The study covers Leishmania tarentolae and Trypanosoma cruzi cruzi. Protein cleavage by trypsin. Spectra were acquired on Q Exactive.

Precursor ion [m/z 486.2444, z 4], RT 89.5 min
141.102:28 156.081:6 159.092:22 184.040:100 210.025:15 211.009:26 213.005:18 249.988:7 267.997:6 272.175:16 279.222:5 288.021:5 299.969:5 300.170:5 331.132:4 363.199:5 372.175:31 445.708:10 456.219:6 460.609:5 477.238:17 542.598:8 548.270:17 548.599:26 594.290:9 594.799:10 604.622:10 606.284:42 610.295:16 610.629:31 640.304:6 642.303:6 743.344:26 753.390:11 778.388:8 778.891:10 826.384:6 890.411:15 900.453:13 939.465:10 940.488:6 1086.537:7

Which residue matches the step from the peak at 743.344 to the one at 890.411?
It works out to 147.067, which fits phenylalanine (F) (residue mass 147.068).

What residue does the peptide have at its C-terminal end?
Residue: arginine (R).

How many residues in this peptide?
Number of residues: 16.

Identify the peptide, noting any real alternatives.
IWSPRDPSIFHENSTR
Conf.: 99%

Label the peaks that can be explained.
159.09: Imm-W
272.18: a2
300.17: b2
363.20: y3
372.18: y6++
445.71: y7++
456.22: int. SPRD
477.24: y4
548.27: y14+++
548.60: y14+++ iso1
594.29: y10++
606.28: y5
610.30: y15+++
610.63: y15+++ iso1
743.34: y6
778.39: y13++
778.89: y13++ iso1
890.41: y7
939.47: b8

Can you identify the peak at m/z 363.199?
The ion observed at m/z 363.199 is y3. It represents the last 3 residues (STR), charge 1+.

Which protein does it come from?
Phosphotyrosine protein phosphatase I domain-containing protein (ECC02_006623, A0A7J6Y0X0, Trypanosoma cruzi), residues 171 to 186 (shared; other genes: 2).

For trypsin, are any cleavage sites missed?
Cleavage was missed after R5, for a total of 1.

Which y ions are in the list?
y3, y4, y5, y6, y7, y10, y13, y14 and y15.